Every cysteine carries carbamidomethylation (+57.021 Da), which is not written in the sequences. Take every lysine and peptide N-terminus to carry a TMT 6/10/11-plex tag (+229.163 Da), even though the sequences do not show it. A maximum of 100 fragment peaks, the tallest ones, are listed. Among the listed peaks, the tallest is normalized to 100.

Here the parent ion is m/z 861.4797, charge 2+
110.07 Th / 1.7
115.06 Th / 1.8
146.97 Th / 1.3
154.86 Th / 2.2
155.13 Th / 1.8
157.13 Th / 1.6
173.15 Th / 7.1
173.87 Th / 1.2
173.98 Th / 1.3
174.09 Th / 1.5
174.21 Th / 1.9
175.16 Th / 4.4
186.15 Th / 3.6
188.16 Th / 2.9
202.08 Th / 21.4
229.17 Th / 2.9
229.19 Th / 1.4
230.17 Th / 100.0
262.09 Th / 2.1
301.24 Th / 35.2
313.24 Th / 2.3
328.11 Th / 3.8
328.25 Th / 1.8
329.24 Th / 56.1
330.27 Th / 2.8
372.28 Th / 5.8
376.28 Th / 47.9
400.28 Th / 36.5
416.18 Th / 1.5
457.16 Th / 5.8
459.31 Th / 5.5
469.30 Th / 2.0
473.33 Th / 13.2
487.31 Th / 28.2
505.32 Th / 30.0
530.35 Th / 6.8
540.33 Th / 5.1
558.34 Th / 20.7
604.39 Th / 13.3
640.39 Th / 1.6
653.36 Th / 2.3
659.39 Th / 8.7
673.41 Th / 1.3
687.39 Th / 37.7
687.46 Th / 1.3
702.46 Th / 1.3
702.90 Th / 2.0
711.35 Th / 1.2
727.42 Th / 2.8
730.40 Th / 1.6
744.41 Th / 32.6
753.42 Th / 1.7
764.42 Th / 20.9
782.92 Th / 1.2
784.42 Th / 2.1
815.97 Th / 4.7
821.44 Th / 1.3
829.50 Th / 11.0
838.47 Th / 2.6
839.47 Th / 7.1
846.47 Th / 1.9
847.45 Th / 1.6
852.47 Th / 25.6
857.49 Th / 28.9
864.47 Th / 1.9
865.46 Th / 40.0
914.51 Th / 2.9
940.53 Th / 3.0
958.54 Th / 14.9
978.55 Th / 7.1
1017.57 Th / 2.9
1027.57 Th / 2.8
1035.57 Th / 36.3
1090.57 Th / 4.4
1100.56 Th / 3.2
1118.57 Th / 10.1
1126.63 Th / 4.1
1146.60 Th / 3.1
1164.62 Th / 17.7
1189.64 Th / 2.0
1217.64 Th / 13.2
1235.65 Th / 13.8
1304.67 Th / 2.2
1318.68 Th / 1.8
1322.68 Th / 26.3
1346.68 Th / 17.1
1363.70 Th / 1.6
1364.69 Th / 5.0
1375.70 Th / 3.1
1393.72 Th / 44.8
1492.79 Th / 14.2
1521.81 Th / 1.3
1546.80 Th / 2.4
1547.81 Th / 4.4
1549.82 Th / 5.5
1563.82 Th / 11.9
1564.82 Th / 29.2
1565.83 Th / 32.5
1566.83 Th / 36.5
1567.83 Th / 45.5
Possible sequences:
#1 VASAEGITCVEK - 99%
Modified residues: only the fixed ones; Calculated monoisotopic mass: 1720.9435 Da; Matched intensity: 71%; Precursor neutral mass: 1720.945 Da; Termini: one end was not made by the enzyme
Fragment assignments: 376.28 -> y1 +K, 505.32 -> y2 +E, 604.39 -> y3 +V, 764.42 -> y4 +C, 865.46 -> y5 +T, 978.55 -> y6 +I, 1035.57 -> y7 +G, 1164.62 -> y8 +E, 1235.65 -> y9 +A, 1322.68 -> y10 +S, 1393.72 -> y11 +A, 329.24 -> b1 +V, 400.28 -> b2 +A, 487.31 -> b3 +S, 558.34 -> b4 +A, 687.39 -> b5 +E, 744.41 -> b6 +G, 857.49 -> b7 +I, 958.54 -> b8 +T, 1118.57 -> b9 +C, 1217.64 -> b10 +V, 1346.68 -> b11 +E, 847.45 -> y5-H2O, 1017.57 -> y7-H2O, 1146.60 -> y8-H2O, 1304.67 -> y10-H2O, 1375.70 -> y11-H2O, 469.30 -> b3-H2O, 540.33 -> b4-H2O, 940.53 -> b8-H2O, 1100.56 -> b9-H2O, 301.24 -> a1, 372.28 -> a2, 459.31 -> a3, 530.35 -> a4, 659.39 -> a5, 829.50 -> a7, 1090.57 -> a9, 1189.64 -> a10, 1318.68 -> a11, 852.47 -> p-H2O++, 262.09 -> int TC, 230.17 -> tag ion

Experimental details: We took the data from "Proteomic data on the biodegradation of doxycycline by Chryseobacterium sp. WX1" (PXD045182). Species of origin: Chryseobacterium sp. P567. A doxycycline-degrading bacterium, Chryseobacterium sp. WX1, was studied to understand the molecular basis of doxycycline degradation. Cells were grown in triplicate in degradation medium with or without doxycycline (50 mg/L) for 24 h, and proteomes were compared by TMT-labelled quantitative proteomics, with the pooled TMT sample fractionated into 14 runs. Recorded for this sample: strain: WX1; material: cells; time: 24 h; medium: doxycycline degradation medium. Proteolytic enzyme: trypsin. Peptides were fragmented with HCD and the spectra were recorded on Orbitrap Exploris 480.